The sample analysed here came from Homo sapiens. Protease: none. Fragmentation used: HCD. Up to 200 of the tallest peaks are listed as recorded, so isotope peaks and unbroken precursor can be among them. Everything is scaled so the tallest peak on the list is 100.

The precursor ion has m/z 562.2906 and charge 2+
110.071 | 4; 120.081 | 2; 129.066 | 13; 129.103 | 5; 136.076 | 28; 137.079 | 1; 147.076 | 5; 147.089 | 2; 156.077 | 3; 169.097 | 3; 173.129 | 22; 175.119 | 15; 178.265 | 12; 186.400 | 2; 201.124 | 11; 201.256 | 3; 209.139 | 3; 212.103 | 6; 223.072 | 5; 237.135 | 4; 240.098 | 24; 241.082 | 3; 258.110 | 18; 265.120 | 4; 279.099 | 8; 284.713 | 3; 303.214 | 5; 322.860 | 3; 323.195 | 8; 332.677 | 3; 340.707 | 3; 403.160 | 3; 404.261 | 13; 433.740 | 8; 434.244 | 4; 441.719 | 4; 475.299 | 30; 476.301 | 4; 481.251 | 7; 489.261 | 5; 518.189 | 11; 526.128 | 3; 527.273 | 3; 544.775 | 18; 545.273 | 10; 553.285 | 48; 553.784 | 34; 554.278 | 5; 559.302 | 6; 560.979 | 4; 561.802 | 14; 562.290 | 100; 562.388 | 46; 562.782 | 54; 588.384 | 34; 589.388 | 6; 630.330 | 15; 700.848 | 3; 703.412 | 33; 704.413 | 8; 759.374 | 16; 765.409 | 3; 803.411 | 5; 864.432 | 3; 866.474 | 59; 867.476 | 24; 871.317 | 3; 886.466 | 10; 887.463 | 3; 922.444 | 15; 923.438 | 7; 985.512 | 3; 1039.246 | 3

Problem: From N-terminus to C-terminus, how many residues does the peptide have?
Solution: 9 amino acid residues.

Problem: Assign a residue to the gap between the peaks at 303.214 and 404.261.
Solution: The residue mass of threonine (T) is 101.048, which matches the gap of 101.047.

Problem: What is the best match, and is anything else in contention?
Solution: EQYDLATKR (0.99)

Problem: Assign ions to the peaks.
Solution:
562.29,precursor(2+)
866.47,y7
553.29,precursor-H2O(2+)
553.78,precursor-H2O(2+)+i
588.38,y5
703.41,y6
475.30,y4
136.08,Imm-Y
240.10,b2-H2O
867.48,y7+i
258.11,b2
175.12,y1
404.26,y3
518.19,b4-H2O
433.74,y7(2+)
279.10,internal-YD
704.41,y6+i
589.39,y5+i
489.26,y8-NH3(2+)
303.21,y2
476.30,y4+i
434.24,y7(2+)+i
241.08,b2-NH3
403.16,b3-H2O
137.08,Imm-Y+i

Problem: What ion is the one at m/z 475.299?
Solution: The peak at m/z 475.299 is the ion y4, which here means the last 4 residues (ATKR), charge 1+.

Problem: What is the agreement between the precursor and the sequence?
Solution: The calculated value is m/z 562.2907, and the resulting error is -0.3 ppm.

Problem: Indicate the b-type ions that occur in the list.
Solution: b2.